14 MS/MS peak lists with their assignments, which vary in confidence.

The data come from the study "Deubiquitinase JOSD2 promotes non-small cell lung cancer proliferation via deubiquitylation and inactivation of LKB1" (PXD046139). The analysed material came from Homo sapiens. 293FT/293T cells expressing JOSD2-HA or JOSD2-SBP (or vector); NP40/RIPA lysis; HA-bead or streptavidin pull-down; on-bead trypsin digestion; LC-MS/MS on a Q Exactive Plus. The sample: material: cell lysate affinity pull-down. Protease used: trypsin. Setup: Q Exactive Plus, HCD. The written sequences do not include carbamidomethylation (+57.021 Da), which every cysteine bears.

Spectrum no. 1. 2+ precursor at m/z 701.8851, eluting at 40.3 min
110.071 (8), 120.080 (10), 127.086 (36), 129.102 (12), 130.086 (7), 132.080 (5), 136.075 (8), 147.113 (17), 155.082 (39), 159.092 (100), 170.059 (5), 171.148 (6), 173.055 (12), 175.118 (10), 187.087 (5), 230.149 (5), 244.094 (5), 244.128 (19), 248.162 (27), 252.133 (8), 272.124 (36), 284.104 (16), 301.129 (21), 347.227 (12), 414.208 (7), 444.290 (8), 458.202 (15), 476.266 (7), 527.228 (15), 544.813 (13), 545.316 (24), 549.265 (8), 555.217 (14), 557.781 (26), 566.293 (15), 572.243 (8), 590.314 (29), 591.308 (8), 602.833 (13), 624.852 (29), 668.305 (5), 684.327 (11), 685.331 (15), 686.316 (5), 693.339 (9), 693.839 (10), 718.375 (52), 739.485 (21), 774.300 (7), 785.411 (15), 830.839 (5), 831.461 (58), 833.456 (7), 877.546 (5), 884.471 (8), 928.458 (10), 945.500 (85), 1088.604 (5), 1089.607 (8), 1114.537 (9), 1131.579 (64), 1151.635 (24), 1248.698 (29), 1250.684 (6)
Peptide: GPPPGIVPEN[Deamidated]GLVR
P(correct): 45%
Measured neutral mass: 1401.756 Da
Fragment assignments: 127.086 a2, 155.082 b2, 175.118 y1, 252.133 b3, 444.290 y4, 624.852 y12 2+, 785.411 y7, 884.471 y8, 1151.635 y11, 1248.698 y12

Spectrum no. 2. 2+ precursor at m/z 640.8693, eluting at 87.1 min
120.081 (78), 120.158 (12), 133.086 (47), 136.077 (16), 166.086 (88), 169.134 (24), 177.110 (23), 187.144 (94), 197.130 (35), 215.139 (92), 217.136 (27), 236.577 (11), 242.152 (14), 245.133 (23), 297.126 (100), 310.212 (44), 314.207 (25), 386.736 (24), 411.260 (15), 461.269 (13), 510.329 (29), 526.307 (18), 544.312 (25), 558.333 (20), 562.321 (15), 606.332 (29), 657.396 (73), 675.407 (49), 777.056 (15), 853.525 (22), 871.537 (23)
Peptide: TLVFTLPVIMF
P(correct): 99%
Precursor error: -0.8 ppm
Share of listed intensity explained: 74%
Backbone bonds with an ion: 6 of 10
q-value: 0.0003
Measured neutral mass: 1279.724 Da
Order taken from the database: T1-L2, F4-T5, P7-I9
Fragment assignments: 120.081 Imm-F, 166.086 y1, 187.144 a2, 197.130 b2-H2O, 215.139 b2, 217.136 internal IM-CO, 245.133 internal IM, 297.126 y2, 310.212 internal LPV, 314.207 b3, 411.260 internal TLPV, 544.312 b5-H2O, 562.321 b5, 606.332 y5, 657.396 b6-H2O, 675.407 b6, 853.525 b8-H2O

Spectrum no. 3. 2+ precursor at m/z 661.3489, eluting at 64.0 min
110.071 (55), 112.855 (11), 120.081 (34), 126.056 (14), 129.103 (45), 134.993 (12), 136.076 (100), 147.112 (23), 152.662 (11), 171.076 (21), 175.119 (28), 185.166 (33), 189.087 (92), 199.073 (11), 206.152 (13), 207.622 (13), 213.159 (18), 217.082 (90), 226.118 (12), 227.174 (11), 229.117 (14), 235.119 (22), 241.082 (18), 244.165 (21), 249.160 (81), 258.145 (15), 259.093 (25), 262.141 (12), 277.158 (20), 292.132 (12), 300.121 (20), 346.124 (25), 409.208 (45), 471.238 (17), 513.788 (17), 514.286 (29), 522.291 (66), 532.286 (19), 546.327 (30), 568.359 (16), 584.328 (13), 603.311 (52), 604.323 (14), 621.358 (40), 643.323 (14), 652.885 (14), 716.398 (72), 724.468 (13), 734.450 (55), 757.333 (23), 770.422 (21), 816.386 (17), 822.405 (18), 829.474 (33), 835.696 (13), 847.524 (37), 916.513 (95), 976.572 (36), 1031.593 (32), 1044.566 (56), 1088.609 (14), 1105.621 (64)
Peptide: SEEELLVIFN[Deamidated]K
P(correct): 99%
Precursor error: +1.5 ppm
Share of listed intensity explained: 36%
Backbone bonds with an ion: 9 of 10
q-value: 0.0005
Measured neutral mass: 1320.683 Da
Order taken from the database: S1-E2
Fragment assignments: 120.081 Imm-F, 129.103 y1-H2O, 147.112 y1, 189.087 a2, 199.073 b2-H2O, 217.082 b2, 262.141 y2, 346.124 b3, 409.208 y3, 522.291 y4, 604.323 y5-NH3, 621.358 y5, 734.450 y6, 847.524 y7, 976.572 y8, 1105.621 y9

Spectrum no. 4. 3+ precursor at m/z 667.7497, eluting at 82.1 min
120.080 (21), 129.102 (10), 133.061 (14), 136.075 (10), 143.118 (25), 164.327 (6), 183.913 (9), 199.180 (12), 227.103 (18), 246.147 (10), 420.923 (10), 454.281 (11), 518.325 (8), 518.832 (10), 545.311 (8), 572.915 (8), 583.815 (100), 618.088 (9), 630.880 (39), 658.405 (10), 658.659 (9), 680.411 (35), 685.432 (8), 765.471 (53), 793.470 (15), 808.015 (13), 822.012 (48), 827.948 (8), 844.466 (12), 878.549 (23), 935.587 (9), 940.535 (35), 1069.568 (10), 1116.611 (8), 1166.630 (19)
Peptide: RRPLSQLALPQVLGLILN
P(correct): 90%
Precursor error: +0.7 ppm
Share of listed intensity explained: 38%
Backbone bonds with an ion: 7 of 17
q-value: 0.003
Measured neutral mass: 2000.227 Da
Order taken from the database: R1-L9, P10-Q11, L13-G14
Fragment assignments: 133.061 y1, 246.147 y2, 454.281 internal RPLS, 518.325 b9 2+, 518.832 b9 2+ isotope, 630.880 b11 2+, 680.411 b12 2+, 765.471 b14 2+, 822.012 b15 2+, 878.549 b16 2+

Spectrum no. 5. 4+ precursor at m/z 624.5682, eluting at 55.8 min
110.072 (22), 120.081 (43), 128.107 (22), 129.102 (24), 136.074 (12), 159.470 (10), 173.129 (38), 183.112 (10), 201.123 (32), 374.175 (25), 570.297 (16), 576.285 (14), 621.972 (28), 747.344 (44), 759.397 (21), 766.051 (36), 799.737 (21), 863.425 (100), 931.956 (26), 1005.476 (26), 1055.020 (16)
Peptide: VTSVVFHPSQDLVFSASPDATIR + a sodium ion in place of a proton (+21.982 Da) (site open)
P(correct): 40%
Measured neutral mass: 2494.244 Da
Fragment assignments: 110.072 Imm-H, 120.081 Imm-F, 173.129 a2, 183.112 b2-H2O, 201.123 b2, 759.397 y7, 863.425 y16 2+, 931.956 y17 2+, 1055.020 y19 2+

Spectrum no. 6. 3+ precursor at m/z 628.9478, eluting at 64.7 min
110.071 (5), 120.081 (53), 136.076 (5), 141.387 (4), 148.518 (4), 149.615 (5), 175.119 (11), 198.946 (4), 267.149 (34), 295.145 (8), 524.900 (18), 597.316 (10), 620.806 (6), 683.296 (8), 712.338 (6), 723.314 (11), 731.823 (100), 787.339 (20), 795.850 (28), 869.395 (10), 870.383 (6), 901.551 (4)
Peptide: FFQPTEMAAQDFFQR + a sodium ion in place of a proton (+21.982 Da) (site open)
P(correct): 90%
Measured neutral mass: 1883.822 Da
Fragment assignments: 120.081 Imm-F, 175.119 y1, 267.149 a2, 295.145 b2, 597.316 y4, 683.296 y11 2+, 712.338 y5, 723.314 y12-NH3 2+, 731.823 y12 2+, 787.339 y13-NH3 2+, 795.850 y13 2+, 869.395 y14 2+

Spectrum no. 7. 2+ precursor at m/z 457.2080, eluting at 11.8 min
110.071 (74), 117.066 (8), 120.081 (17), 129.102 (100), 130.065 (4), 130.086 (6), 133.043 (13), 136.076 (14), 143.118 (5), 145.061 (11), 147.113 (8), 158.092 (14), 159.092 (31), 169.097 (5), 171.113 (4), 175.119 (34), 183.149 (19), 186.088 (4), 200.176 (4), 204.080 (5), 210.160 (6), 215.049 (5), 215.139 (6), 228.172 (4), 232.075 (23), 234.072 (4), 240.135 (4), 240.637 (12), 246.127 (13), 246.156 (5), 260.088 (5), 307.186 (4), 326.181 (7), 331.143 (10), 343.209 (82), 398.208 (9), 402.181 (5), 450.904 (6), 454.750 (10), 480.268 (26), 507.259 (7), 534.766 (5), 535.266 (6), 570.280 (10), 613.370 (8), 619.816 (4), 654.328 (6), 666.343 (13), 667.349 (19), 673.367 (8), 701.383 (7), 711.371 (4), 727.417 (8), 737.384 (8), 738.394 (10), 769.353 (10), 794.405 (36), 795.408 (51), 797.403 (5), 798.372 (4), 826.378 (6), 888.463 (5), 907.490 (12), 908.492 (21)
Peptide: SGN[Deamidated]FSAAMK
P(correct): 85%
Precursor error: +0.4 ppm
Share of listed intensity explained: 20%
Backbone bonds with an ion: 5 of 8
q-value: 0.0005
Measured neutral mass: 912.401 Da
Order taken from the database: S5-M8
Fragment assignments: 117.066 a2, 120.081 Imm-F, 129.102 y1-H2O, 130.086 y1-NH3, 145.061 b2, 147.113 y1, 260.088 b3, 507.259 y5, 654.328 y6, 769.353 y7, 826.378 y8

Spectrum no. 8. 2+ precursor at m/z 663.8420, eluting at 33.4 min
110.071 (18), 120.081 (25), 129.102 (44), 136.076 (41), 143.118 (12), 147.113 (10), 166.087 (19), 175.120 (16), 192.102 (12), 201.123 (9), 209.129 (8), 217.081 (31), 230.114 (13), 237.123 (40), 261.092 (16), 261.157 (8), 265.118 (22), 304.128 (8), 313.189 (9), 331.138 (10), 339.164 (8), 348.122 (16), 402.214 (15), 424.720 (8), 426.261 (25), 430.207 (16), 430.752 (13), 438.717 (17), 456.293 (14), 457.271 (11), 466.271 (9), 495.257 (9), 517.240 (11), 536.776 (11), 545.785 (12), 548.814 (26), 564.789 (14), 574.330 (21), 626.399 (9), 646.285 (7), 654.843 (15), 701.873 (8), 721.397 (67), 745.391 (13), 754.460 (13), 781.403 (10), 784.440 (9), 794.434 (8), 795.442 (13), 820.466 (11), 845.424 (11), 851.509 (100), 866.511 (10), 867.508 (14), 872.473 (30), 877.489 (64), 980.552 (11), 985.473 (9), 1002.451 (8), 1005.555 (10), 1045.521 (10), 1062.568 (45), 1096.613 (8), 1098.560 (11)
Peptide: YTGQGVFSNVVR
P(correct): 99%
Precursor error: -2.5 ppm
Share of listed intensity explained: 34%
Backbone bonds with an ion: 7 of 11
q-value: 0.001
Measured neutral mass: 1325.669 Da
Order taken from the database: Y1-T2, S8-V11
Fragment assignments: 120.081 Imm-F, 136.076 Imm-Y, 175.120 y1, 237.123 a2, 265.118 b2, 304.128 b3-H2O, 313.189 internal NVV, 574.330 y5, 654.843 p-H2O 2+, 721.397 y6, 820.466 y7, 877.489 y8, 1005.555 y9, 1062.568 y10

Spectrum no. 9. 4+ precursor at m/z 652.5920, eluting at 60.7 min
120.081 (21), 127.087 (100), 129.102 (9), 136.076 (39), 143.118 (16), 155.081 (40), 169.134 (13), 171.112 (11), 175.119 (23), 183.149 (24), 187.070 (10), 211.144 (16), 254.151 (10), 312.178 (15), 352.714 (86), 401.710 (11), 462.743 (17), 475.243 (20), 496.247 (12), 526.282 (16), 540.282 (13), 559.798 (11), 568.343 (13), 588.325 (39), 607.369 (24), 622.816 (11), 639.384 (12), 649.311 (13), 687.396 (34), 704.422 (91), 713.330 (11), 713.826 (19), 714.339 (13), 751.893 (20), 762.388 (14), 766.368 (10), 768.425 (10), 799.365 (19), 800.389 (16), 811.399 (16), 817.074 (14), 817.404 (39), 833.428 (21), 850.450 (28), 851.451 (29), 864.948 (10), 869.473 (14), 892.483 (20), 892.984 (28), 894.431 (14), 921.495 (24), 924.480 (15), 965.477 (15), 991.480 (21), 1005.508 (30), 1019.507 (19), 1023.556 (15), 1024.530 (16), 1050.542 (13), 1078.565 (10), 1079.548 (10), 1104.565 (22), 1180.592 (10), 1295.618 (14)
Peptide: LPPWHTFPGAPVGMLGEDPPVHVR at M+1
P(correct): 90%
Share of listed intensity explained: 33%
Backbone bonds with an ion: 7 of 23
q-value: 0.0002
Measured neutral mass: 2606.339 Da (M+1 peak)
Order taken from the database: L1-P2, P3-A10, P11-M14, G16-D18, P20-V23
Fragment assignments: 120.081 Imm-F, 175.119 y1, 183.149 a2, 211.144 b2, 254.151 internal PVG, 352.714 y6 2+, 401.710 y7-NH3 2+, 559.798 y10 2+, 607.369 y5, 687.396 y6-NH3, 704.422 y6, 751.893 y14 2+, 766.368 internal PPWHTF, 991.480 b19-H2O 2+, 1005.508 y9, 1104.565 b10

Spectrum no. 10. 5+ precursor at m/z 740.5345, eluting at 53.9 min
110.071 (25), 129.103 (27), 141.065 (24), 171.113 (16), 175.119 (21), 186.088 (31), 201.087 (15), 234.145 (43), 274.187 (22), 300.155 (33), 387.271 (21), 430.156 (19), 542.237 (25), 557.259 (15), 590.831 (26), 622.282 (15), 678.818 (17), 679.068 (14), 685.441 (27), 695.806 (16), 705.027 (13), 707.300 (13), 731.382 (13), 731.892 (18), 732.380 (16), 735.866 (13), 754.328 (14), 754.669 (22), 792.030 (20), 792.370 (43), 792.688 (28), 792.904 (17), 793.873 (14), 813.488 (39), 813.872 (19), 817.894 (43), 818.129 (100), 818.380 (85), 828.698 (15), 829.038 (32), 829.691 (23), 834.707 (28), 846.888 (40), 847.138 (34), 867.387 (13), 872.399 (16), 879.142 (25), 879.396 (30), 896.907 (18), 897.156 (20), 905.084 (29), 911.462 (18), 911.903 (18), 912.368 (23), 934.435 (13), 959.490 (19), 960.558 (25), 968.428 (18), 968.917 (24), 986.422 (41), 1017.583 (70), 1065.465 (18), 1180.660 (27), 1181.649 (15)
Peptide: GGAEDPSKEDPLQIMGHLTSEDGDHFSDVHFDSK at M+1
P(correct): 90%
Share of listed intensity explained: 28%
Backbone bonds with an ion: 13 of 33
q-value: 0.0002
Measured neutral mass: 3697.636 Da (M+1 peak)
Order taken from the database: G1-A3, E4-D5, P6-D10, G16-H17, L18-D22, G23-F26, S27-D28, V29-D32, S33-K34
Fragment assignments: 110.071 Imm-H, 129.103 y1-H2O, 186.088 b3, 234.145 y2, 430.156 b5, 542.237 b11 2+, 557.259 internal PSKED, 695.806 y12 2+, 732.380 y6, 754.328 y20 3+, 754.669 y20 3+ isotope, 792.030 y21 3+, 792.370 y21 3+ isotope, 834.707 y22 3+, 872.399 y23 3+, 934.435 y8, 968.428 y17 2+, 986.422 b10, 1065.465 y19 2+

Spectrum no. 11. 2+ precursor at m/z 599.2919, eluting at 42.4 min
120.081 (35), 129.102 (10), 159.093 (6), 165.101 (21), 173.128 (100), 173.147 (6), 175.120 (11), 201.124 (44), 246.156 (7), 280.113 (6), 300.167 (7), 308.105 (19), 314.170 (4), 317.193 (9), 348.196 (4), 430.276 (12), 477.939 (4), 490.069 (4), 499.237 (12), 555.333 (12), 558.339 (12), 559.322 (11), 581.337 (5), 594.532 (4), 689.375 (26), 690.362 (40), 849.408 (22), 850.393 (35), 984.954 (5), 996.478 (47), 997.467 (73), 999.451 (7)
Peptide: TVFCMQ[Deamidated]LAAR
P(correct): 98%
Precursor error: +0.9 ppm
Share of listed intensity explained: 69%
Backbone bonds with an ion: 8 of 9
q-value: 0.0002
Measured neutral mass: 1196.569 Da
Order taken from the database: T1-V2
Fragment assignments: 120.081 Imm-F, 173.128 a2, 175.120 y1, 201.124 b2, 246.156 y2, 280.113 internal FC-CO, 300.167 y3-NH3, 308.105 internal FC, 314.170 internal Q[Deamidated]LA, 317.193 y3, 348.196 b3, 430.276 y4, 499.237 y8 2+, 559.322 y5, 690.362 y6, 850.393 y7, 997.467 y8

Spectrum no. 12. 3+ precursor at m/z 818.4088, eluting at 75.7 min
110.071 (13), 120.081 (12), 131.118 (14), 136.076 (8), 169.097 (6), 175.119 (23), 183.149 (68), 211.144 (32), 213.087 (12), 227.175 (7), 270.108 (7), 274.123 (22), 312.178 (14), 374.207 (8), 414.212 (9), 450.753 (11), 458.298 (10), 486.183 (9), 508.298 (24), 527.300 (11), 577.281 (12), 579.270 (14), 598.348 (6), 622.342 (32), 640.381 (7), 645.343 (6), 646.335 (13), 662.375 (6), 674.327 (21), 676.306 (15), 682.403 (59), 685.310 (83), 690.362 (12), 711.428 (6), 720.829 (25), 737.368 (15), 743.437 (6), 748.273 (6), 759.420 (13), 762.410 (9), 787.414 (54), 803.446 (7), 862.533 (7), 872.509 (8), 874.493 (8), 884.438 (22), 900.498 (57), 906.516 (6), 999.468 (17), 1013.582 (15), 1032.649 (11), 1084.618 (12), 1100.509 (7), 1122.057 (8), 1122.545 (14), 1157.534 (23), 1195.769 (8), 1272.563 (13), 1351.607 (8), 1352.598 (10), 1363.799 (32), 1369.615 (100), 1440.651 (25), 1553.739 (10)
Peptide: PIYGGWLLLAPDGTDFDNPVHR
P(correct): 99%
Precursor error: -5.3 ppm
Share of listed intensity explained: 75%
Backbone bonds with an ion: 17 of 21
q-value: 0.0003
Measured neutral mass: 2452.205 Da
Order taken from the database: P1-I2, G4-W6, P19-V20
Fragment assignments: 110.071 Imm-H, 120.081 Imm-F, 136.076 Imm-Y, 169.097 internal AP, 175.119 y1, 183.149 a2, 211.144 b2, 213.087 internal PD, 227.175 internal LL, 270.108 internal PDG, 312.178 y2, 374.207 b3, 414.212 internal GGWL, 486.183 internal PDGTD, 508.298 y4, 579.270 y10 2+, 622.342 y5, 646.335 a6, 674.327 b6, 676.306 y12-H2O 2+, 685.310 y12 2+, 720.829 y13 2+, 737.368 y6, 759.420 a7, 787.414 b7, 872.509 a8, 884.438 y7, 900.498 b8, 999.468 y8, 1013.582 b9, 1084.618 b10, 1100.509 y9, 1122.057 y20 2+, 1157.534 y10, 1272.563 y11, 1351.607 y12-H2O, 1352.598 y12-NH3, 1369.615 y12, 1440.651 y13, 1553.739 y14

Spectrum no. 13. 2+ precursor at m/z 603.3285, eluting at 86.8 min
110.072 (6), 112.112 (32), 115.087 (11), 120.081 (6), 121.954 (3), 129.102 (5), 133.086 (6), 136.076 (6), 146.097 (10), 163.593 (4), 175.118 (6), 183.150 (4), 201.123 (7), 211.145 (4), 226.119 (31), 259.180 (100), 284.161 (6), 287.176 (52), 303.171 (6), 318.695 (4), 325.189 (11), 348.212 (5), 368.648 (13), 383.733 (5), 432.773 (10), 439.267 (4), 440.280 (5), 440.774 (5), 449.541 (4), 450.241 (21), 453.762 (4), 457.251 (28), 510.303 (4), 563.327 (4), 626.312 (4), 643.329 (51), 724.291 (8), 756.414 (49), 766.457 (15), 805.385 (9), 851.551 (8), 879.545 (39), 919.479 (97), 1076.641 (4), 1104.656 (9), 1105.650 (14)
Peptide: [Delta:H(2)C(2)]-FLYIWPNAR
P(correct): 80%
Measured neutral mass: 1204.642 Da
Fragment assignments: 120.081 Imm-F, 136.076 Imm-Y, 146.097 a1, 175.118 y1, 259.180 a2, 287.176 b2, 450.241 b3, 457.251 y4, 563.327 b4, 626.312 y5-NH3, 643.329 y5, 756.414 y6, 919.479 y7

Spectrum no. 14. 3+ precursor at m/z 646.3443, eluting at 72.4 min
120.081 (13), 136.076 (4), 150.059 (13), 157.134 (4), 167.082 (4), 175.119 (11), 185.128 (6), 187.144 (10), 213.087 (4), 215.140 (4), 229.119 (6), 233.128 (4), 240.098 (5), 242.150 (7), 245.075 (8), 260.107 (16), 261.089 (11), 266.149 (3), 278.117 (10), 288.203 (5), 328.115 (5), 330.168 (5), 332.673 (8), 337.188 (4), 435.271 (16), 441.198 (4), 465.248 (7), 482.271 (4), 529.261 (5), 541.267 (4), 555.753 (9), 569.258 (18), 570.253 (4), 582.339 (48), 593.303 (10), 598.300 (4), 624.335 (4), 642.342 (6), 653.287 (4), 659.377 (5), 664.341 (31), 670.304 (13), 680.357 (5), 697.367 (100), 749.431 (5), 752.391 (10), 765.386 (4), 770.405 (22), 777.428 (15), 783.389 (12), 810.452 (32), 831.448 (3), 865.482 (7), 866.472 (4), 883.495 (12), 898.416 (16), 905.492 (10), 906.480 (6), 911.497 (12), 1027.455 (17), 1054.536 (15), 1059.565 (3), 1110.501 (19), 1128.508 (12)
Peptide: LAEGTGLQIPPAAQQALQM
P(correct): 90%
Precursor error: +1.2 ppm
Share of listed intensity explained: 20%
Backbone bonds with an ion: 7 of 18
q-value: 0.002
Measured neutral mass: 1936.011 Da
Order taken from the database: L1-A2, E3-G6, P10-L17
Fragment assignments: 150.059 y1, 157.134 a2, 185.128 b2, 260.107 y2-H2O, 261.089 y2-NH3, 278.117 y2, 529.261 b6, 624.335 b7-H2O, 642.342 b7, 752.391 b8-H2O, 770.405 b8, 865.482 b9-H2O, 883.495 b9, 1054.536 y10